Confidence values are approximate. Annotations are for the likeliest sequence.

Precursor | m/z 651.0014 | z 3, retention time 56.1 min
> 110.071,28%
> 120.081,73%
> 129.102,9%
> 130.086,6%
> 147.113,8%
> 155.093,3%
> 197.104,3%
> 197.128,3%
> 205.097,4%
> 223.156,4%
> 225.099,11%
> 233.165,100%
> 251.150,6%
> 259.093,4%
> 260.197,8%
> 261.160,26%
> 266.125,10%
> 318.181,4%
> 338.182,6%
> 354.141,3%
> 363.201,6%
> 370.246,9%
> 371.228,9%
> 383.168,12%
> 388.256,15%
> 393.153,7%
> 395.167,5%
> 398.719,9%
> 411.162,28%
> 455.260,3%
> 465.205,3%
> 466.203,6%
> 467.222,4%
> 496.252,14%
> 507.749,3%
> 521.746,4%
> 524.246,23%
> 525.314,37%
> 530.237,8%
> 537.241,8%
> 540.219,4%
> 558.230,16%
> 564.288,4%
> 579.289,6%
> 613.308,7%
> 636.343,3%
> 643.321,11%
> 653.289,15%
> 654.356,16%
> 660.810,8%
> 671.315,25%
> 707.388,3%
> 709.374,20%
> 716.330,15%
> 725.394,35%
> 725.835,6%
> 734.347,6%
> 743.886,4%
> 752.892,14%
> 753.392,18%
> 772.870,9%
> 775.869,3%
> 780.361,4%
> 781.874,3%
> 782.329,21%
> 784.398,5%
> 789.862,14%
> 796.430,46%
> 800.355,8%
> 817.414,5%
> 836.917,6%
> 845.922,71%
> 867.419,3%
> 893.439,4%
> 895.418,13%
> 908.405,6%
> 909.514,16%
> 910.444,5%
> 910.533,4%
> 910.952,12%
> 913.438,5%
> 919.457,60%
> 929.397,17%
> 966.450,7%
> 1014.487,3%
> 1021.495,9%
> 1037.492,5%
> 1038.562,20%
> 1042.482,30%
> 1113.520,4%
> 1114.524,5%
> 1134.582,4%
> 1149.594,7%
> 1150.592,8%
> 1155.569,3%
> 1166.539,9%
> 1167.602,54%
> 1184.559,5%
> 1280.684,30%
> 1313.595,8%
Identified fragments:
m/z 147.113: y1
m/z 260.197: y2
m/z 388.256: y3
m/z 525.314: y4
m/z 654.356: y5
m/z 725.394: y6
m/z 363.201: y6^2
m/z 796.430: y7
m/z 398.719: y7^2
m/z 909.514: y8
m/z 455.260: y8^2
m/z 1038.562: y9
m/z 1167.602: y10
m/z 1280.684: y11
m/z 709.374: y12^2
m/z 752.892: y13^2
m/z 817.414: y14^2
m/z 845.922: y15^2
m/z 564.288: y15^3
m/z 919.457: y16^2
m/z 613.308: y16^3
m/z 261.160: b2
m/z 318.181: b3
m/z 671.315: b6
m/z 784.398: b7
m/z 913.438: b8
m/z 1042.482: b9
m/z 521.746: b9^2
m/z 1155.569: b10
m/z 129.102: y1-H2O
m/z 130.086: y1-NH3
m/z 370.246: y3-H2O
m/z 371.228: y3-NH3
m/z 636.343: y5-H2O
m/z 707.388: y6-H2O
m/z 1149.594: y10-H2O
m/z 743.886: y13-H2O^2
m/z 836.917: y15-H2O^2
m/z 910.444: y16-H2O^2
m/z 910.952: y16-NH3^2
m/z 233.165: a2
m/z 643.321: a6
m/z 1014.487: a9
m/z 197.104: int. SH-CO
m/z 205.097: int. FG
m/z 223.156: int. HI-CO
m/z 225.099: int. SH
m/z 251.150: int. HI
m/z 259.093: int. EE
m/z 266.125: int. HQ
m/z 338.182: int. SHI
m/z 354.141: int. ESH
m/z 395.167: int. EHQ
m/z 411.162: int. GESH
m/z 466.203: int. AEHQ
m/z 467.222: int. ESHI
m/z 110.071: immonium H
m/z 120.081: immonium F
m/z 753.392: y13^2 13C
m/z 1150.592: y10-H2O 13C
Matches:
1. IFGESHIEEIAAEHQLK, probability 0.99
Formula: C87H135N23O28
Explained intensity: 75%
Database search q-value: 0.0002
Residues the ladder does not order: none

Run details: enzyme=trypsin. Instrument: Orbitrap Exploris 480 (fragmentation by HCD).